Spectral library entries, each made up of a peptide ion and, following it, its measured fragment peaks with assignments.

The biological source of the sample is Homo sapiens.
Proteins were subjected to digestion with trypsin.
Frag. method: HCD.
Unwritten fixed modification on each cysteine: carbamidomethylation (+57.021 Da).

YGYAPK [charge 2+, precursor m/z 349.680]
119.050 11
129.103 18 y1-H2O
130.087 4 y1-NH3
136.076 100 Imm-Y
141.103 1 int. AP-CO
147.045 10
147.113 10 y1
148.076 8
149.024 1
169.098 2 int. AP
193.098 7 a2
207.114 1
209.130 2
221.094 10 b2
226.156 17 y2-H2O
227.140 1 y2-NH3
244.167 61 y2
272.983 2
284.012 2
292.130 3 int. GYA
311.141 5
315.203 14 y3
339.136 2
384.159 1 b3
478.268 7 y4
535.290 37 y5
546.290 1
675.335 4
676.326 1
Estimated probability: 99%

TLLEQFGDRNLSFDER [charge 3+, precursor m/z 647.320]
101.072 23 Imm-Q
102.056 12 Imm-E
110.072 18
112.076 3
112.087 2 Imm-R-NH3
115.087 4
116.071 5
120.081 58 Imm-F
129.066 9
129.102 79
130.065 19
130.087 8
132.081 6
133.043 5
136.076 16
142.123 5
143.118 9
147.113 12
155.081 2
155.118 3
157.133 4
158.092 7 y1-NH3
159.077 3
159.092 33
169.134 4
171.077 2
171.112 2
173.092 3
173.128 6 int. LS-CO
175.087 2
175.119 34 y1
183.113 5 int. LS-H2O
183.149 5
185.164 4
187.144 100 a2
189.087 4
191.118 2
197.129 6 b2-H2O
199.181 9 int. LL-CO
200.139 10 int. NL-CO
201.124 9 int. LS
213.087 4
215.139 41 b2
216.098 8
217.082 3
226.119 4
227.102 2
227.176 2 int. LL
228.134 5 int. NL
229.118 2
234.124 2
235.106 2 int. SF
240.098 5 int. EQ-H2O
240.135 4
242.186 5
243.133 7 int. LE
244.130 4
258.108 5 int. EQ
269.124 4
275.208 5
286.149 4 y2-H2O
287.136 6 y2-NH3
304.161 73 y2
329.183 5
346.245 5
357.214 3
371.192 3 int. LEQ
375.201 4
493.315 6
505.222 2
518.763 9 y8 2+
566.261 2 y4
596.343 2
604.784 3 y10 2+
643.409 2
653.286 6 y5
678.316 6 y11 2+
720.435 5
733.351 9 y12-H2O 2+
733.835 4 y12-NH3 2+
734.343 4
742.348 11 y12 2+
766.367 4 y6
784.460 3
797.864 3 y13-H2O 2+
806.873 12 y13 2+
821.488 10
854.887 2 y14-NH3 2+
863.411 29 y14 2+
864.398 6
880.412 4 y7
931.511 4
948.507 5
1007.557 5
1052.472 4
1180.540 4
1181.522 3
1191.537 2 y10-NH3
1309.584 6
1422.663 11
Estimated probability: 99%